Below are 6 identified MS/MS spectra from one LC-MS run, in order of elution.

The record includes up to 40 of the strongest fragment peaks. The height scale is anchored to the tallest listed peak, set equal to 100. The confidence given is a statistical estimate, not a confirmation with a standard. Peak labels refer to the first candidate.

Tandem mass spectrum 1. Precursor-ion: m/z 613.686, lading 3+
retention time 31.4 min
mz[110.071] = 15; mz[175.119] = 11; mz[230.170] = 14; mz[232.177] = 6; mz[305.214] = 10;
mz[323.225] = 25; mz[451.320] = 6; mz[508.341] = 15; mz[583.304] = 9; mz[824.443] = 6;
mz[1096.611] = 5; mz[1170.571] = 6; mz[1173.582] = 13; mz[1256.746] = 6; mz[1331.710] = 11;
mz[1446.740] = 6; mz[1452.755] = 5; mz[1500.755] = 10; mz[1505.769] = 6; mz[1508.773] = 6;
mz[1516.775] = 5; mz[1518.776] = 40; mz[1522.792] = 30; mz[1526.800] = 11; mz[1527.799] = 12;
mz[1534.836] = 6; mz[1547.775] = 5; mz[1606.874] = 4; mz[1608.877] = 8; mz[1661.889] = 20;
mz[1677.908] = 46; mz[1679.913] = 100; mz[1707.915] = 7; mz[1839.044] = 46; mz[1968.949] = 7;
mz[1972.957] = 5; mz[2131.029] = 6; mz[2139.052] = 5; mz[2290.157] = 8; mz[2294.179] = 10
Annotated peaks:
451.320	y(1)
508.341	y(2)
824.443	y(5)
1256.746	y(6)
583.304	b(2)
1331.710	b(6)
1839.044	prec
305.214	whole tag
Shortlist:
- [TMTpro]-YDK[TMTpro]NSDGK[TMTpro] (0.90)
Elemental formula: C62[13C]21H134N14[15N]6O25
Matched intensity: 19%
Protein's organism: Rattus norvegicus
Precursor neutral mass: 1838.036 Da
Stretches of unproven order: Y1-D2, N4-D6

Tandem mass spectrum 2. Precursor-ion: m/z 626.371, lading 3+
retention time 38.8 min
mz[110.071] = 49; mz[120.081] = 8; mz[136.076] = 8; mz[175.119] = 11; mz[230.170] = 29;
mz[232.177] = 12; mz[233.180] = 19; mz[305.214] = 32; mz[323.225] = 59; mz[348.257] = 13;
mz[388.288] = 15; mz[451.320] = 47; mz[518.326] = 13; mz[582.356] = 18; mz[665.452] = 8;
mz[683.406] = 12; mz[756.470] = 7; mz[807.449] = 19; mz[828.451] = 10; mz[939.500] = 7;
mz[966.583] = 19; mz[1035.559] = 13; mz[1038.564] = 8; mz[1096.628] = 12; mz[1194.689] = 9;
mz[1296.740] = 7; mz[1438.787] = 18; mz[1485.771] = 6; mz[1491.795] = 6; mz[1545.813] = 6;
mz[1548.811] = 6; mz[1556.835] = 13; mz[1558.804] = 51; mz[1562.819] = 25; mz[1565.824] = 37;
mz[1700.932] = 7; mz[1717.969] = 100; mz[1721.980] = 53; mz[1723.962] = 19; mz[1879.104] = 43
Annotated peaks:
451.320	y(1)
582.356	y(2)
683.406	y(3)
966.583	b(3)
1194.689	b(5)
305.214	whole tag
Shortlist:
- [TMTpro]-NK[TMTpro]DEVTMK[TMTpro] (0.90)
Elemental formula: C63[13C]21H144N14[15N]6O24S
Matched intensity: 16%
Precursor neutral mass: 1876.091 Da
Stretches of unproven order: N1-D3, E4-V5

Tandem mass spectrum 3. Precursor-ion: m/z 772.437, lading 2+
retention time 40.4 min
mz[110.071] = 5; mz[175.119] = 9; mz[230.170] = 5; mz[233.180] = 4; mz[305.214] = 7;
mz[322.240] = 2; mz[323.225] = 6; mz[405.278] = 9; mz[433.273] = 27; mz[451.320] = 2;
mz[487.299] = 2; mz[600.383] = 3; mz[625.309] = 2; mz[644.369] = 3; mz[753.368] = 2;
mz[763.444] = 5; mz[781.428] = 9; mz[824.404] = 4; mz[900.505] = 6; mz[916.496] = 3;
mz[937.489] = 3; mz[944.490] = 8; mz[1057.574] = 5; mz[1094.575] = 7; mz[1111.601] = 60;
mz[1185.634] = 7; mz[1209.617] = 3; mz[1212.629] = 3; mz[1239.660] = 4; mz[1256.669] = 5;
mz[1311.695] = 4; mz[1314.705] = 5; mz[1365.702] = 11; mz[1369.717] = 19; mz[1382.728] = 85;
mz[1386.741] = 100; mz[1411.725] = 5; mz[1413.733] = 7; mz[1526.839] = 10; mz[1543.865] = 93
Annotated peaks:
175.119	y(1)
487.299	y(4)
600.383	y(5)
763.444	y(6)
900.505	y(7)
1111.601	y(9)
433.273	b(1)
644.369	b(3)
781.428	b(4)
944.490	b(5)
1057.574	b(6)
1185.634	b(7)
1256.669	b(8)
1094.575	y(9)-NH3
405.278	a(1)
916.496	a(5)
1543.865	prec
625.309	int(PNHYL)
753.368	int(PNHYLQ)
110.071	imm(H)
305.214	whole tag
Shortlist:
- [TMTpro]-QPNHYLQALR (0.99)
Elemental formula: C63[13C]7H111N19[15N]2O18
Matched intensity: 50%
Protein's organism: Rattus norvegicus
Precursor neutral mass: 1542.859 Da
Stretches of unproven order: P2-N3

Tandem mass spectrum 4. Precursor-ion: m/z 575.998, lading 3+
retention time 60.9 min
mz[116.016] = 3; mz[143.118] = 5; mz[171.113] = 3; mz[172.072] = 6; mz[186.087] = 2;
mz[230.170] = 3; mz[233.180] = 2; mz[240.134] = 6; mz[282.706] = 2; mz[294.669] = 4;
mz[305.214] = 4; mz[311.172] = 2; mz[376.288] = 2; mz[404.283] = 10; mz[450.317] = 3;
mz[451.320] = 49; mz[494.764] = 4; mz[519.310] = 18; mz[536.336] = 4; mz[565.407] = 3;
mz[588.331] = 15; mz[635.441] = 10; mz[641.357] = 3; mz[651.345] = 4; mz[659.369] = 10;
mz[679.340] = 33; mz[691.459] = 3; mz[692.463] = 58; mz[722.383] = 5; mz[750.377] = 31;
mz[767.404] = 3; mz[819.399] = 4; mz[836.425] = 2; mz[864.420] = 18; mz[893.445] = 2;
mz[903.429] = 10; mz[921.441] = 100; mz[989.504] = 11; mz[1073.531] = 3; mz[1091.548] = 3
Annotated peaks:
451.320	y(1)
282.706	y(2) 2+
635.441	y(3)
692.463	y(4)
404.283	b(1)
519.310	b(2)
679.340	b(3)
750.377	b(4)
864.420	b(5)
921.441	b(6)
1091.548	b(8)
903.429	b(6)-H2O
1073.531	b(8)-H2O
376.288	a(1)
651.345	a(3)
722.383	a(4)
836.425	a(5)
893.445	a(6)
143.118	int(GI-CO)
171.113	int(GI)
172.072	int(NG)
186.087	int(AN)
305.214	whole tag
Shortlist:
- [TMTpro]-VDC[Carbamidomethyl]ANGIGALK[TMTpro] (0.99)
Elemental formula: C62[13C]14H130N16[15N]4O22S
Matched intensity: 82%
Protein's organism: Rattus norvegicus
Precursor neutral mass: 1724.972 Da
Stretches of unproven order: none

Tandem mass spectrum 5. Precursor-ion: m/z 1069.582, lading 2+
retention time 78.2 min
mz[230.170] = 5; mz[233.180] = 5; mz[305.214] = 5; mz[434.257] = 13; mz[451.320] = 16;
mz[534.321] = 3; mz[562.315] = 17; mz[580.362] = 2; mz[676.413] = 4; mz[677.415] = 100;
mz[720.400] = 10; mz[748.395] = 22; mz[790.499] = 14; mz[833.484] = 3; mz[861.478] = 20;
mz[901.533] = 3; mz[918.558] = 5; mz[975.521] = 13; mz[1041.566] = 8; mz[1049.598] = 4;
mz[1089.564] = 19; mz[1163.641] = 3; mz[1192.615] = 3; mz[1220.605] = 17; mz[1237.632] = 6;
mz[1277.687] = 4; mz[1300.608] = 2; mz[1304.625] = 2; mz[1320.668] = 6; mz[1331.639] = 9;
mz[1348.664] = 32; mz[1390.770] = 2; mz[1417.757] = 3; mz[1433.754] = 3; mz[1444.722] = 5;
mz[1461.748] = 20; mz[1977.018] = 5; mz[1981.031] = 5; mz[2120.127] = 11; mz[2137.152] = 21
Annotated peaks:
451.320	y(1)
580.362	y(2)
677.415	y(3)
790.499	y(4)
918.558	y(5)
1049.598	y(6)
1163.641	y(7)
1277.687	y(8)
1390.770	y(9)
434.257	b(1)
562.315	b(2)
748.395	b(3)
861.478	b(4)
975.521	b(5)
1089.564	b(6)
1220.605	b(7)
1348.664	b(8)
1461.748	b(9)
901.533	y(5)-NH3
1331.639	b(8)-NH3
1444.722	b(9)-NH3
534.321	a(2)
720.400	a(3)
833.484	a(4)
1192.615	a(7)
1320.668	a(8)
1433.754	a(9)
305.214	whole tag
Shortlist:
- [TMTpro]-EQWLNNMQIPEK[TMTpro] (0.99)
Elemental formula: C83[13C]14H154N20[15N]4O27S
Matched intensity: 83%
Protein's organism: Rattus norvegicus
Precursor neutral mass: 2137.149 Da
Stretches of unproven order: none

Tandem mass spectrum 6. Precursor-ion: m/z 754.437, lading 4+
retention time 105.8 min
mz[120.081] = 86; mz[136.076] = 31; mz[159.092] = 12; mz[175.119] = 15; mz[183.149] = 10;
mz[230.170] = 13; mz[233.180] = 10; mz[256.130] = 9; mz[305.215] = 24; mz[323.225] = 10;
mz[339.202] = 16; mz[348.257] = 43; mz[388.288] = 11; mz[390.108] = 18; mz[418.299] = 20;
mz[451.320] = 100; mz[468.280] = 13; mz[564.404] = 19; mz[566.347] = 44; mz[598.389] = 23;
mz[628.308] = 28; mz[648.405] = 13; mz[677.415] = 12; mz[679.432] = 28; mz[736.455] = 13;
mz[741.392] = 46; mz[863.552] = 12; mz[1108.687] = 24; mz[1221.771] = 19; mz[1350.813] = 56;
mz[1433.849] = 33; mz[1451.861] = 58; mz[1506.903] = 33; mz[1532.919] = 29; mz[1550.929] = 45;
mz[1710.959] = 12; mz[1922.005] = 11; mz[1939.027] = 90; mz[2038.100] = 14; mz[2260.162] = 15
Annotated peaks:
451.320	y(1)
566.347	y(2)
679.432	y(3)
863.552	y(5)
418.299	b(1)
1108.687	b(4)
1221.771	b(5)
1350.813	b(6)
1451.861	b(7)
1550.929	b(8)
1710.959	b(9)
1433.849	b(7)-H2O
1532.919	b(8)-H2O
1922.005	b(11)-H2O
390.108	int(C[Carbamidomethyl]ND)
305.215	whole tag
Shortlist:
- [TMTpro]-IEK[TMTpro]ELETVC[Carbamidomethyl]NDVLALLDK[TMTpro] (0.99)
Elemental formula: C115[13C]21H231N25[15N]6O41S
Matched intensity: 48%
Protein's organism: Rattus norvegicus
Precursor neutral mass: 3013.719 Da
Stretches of unproven order: E2-E4, N10-L13, A14-L15

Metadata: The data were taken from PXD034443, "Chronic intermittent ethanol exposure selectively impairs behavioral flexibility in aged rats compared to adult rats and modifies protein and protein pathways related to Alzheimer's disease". Sampled organism(s): Rattus norvegicus. Conditions of this sample: material: hippocampus; time: aged (70 weeks old at start); tmt mix: ethanol gavage and water gavage rats; fraction: 6. Proteolytic enzyme: trypsin. Spectrometer: Q Exactive HF.